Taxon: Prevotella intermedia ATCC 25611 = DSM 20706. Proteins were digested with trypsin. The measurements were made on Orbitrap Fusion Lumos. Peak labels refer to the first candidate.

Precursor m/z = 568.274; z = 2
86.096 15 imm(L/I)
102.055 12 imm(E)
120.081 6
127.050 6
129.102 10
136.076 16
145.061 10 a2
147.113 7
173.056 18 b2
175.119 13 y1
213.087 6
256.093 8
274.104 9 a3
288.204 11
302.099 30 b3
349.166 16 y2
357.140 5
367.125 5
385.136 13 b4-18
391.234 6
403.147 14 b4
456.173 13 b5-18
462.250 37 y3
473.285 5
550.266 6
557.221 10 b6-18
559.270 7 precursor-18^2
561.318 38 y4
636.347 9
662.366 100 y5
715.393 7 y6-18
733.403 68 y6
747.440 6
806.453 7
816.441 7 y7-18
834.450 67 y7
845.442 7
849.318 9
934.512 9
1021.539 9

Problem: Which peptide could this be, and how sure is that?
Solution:
- DGETATVLC(pam)R	very likely

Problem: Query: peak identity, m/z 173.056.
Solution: You are looking at b2 at m/z 173.056, which corresponds to the first 2 residues (DG), charge 1+.

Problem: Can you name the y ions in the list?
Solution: y1, y2, y3, y4, y5, y6 and y7.